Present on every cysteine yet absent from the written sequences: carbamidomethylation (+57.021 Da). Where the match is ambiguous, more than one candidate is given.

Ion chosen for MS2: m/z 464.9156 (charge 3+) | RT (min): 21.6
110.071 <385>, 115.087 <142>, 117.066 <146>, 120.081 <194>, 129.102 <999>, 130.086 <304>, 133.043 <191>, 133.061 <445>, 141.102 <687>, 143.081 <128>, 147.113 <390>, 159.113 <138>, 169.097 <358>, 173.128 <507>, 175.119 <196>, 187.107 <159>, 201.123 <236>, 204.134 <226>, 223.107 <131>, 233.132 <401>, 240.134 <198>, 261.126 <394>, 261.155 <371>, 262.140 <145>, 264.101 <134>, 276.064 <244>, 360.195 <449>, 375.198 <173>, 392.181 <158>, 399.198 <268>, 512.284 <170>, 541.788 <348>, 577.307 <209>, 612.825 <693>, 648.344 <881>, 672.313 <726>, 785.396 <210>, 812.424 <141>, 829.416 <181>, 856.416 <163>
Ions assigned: y1 at 147.113, y2 at 204.134, y3 at 261.155, y5 at 375.198, y11 at 829.416, y13^2+ at 541.788, y14^2+ at 577.307, y15^2+ at 612.825, y16^2+ at 648.344, b2 at 169.097, b3 at 240.134, y1-H2O at 129.102, y1-NH3 at 130.086, y2-NH3 at 187.107, a2 at 141.102, int(AA-CO) at 115.087, int(AA) at 143.081
Call: PAAAPRPSGGGVGGGGK, very high
Theoretical neutral mass: 1391.7270 Da
Precursor error: -1.4 ppm
Share of listed intensity explained: 51%
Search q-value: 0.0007
Source protein: Mitochondrial inner membrane m-AAA protease component AFG3L2 (AFG3L2, Q2KJI7)
Position in protein: 102-118
Order not fixed by the main ion series: P5-R6, P7-V12

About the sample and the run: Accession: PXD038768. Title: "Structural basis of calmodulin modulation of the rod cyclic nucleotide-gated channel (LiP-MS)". Organism: Bos taurus. The sample: material: rod outer segment membranes. Digestion was done with trypsin. Tandem mass spectra were obtained on Orbitrap Exploris 480 by means of HCD fragmentation.